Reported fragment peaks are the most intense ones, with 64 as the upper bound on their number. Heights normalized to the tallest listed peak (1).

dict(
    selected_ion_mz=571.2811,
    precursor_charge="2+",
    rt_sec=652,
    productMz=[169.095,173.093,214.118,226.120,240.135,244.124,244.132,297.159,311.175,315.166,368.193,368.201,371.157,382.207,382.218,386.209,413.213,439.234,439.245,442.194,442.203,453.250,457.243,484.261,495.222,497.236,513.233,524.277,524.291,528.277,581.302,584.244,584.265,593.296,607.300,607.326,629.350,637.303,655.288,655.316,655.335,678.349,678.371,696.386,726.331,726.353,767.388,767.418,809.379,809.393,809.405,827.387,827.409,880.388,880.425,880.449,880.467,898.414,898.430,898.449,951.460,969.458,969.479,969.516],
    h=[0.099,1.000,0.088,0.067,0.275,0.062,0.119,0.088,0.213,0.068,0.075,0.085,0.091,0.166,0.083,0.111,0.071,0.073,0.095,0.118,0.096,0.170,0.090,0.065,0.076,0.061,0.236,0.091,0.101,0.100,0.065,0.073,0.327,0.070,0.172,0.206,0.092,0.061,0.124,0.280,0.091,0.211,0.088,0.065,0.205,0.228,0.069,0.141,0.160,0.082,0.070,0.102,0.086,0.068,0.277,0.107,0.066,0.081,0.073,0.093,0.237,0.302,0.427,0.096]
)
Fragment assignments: y2 173.093, y3 244.132, y4 315.166, b4 371.157, b5 442.194, b6 513.233, b7 584.265, b8 655.316, b9 726.331, b10 827.387, b11 898.430, b12 969.458, y3-H2O 226.120, y4-H2O 297.159, b6-H2O 495.222, b8-H2O 637.303, b10-H2O 809.379, b11-H2O 880.425, b12-H2O 951.460, int. AAA 214.118, int. PAA 240.135, int. PAAAA 382.207, int. PAAAAA 453.250
Leading candidate: SDPAAAAAATAAPG
Estimated confidence: 99%
Other contenders: none
PTMs: none; Calculated mass: 1140.5411 Da; Cleavages seen: 9 of 13; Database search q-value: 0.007; Source protein: Eukaryotic translation initiation factor 3 subunit F (EIF3F, O00303); Taxon: Homo sapiens

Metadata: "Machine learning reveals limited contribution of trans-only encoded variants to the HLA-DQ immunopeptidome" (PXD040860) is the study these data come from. Species sampled: Homo sapiens. Sample conditions: run type: fraction series; strain: IHW09090; material: HLA-homozygous B lymphoblastoid cells; medium: RPMI with 15% fetal bovine serum and sodium pyruvate; extract: HLA-DQ-bound peptides (SPVL3 antibody affinity eluate); fraction: RP-HPLC fraction 16. The peptides went into the measurement without being digested by a protease. Spectra from TripleTOF 5600.